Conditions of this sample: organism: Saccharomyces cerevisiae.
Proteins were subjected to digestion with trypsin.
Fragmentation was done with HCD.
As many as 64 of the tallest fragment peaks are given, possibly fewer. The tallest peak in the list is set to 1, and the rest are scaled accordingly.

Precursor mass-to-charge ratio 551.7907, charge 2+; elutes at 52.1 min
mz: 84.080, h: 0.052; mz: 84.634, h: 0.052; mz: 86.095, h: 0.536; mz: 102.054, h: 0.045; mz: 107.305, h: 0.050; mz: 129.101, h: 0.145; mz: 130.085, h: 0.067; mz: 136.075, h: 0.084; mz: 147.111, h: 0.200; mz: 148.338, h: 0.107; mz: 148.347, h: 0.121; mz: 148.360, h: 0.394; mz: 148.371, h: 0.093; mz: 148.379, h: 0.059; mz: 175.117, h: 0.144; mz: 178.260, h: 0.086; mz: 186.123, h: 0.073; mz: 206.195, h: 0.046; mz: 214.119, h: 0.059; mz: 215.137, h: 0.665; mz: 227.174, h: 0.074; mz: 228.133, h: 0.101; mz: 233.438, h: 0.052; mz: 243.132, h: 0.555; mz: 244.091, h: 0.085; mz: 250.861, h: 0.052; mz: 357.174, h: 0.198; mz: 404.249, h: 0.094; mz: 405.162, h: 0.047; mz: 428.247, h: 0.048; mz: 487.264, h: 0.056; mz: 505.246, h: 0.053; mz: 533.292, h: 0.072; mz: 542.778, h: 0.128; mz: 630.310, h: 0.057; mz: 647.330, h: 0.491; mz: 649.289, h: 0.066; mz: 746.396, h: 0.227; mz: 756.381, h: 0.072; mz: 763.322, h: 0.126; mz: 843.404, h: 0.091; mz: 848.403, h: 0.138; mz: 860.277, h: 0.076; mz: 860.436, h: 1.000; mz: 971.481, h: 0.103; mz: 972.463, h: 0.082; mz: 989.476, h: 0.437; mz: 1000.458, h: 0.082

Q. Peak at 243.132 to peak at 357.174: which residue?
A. Observed difference: 114.042. Matching residue: asparagine (N). Residue mass: 114.043.

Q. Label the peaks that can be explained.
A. 147.11 y1+; 404.25 y4+; 533.29 y5+; 647.33 y6+; 746.40 y7+; 860.44 y8+; 989.48 y9+; 243.13 b2+; 357.17 b3+; 129.10 y1-H2O+; 130.09 y1-NH3+; 630.31 y6-NH3+; 843.40 y8-NH3+; 971.48 y9-H2O+; 972.46 y9-NH3+; 215.14 a2+; 542.78 p-H2O++; 186.12 int(NV-CO); 214.12 int(NV); 244.09 int(EN); 84.08 Imm-K-NH3; 86.10 Imm-L/I; 102.05 Imm-E

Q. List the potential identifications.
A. IENVNESAVK
Confidence: confident, 99%
Alternatives: -

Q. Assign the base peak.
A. m/z 860.436 is identified as y8+, representing the last 8 residues (NVNESAVK), charge 1+.

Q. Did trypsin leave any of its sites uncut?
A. Zero missed sites.

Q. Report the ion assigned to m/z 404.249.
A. The m/z 404.249 peak is y4+, meaning the last 4 residues (SAVK), charge 1+.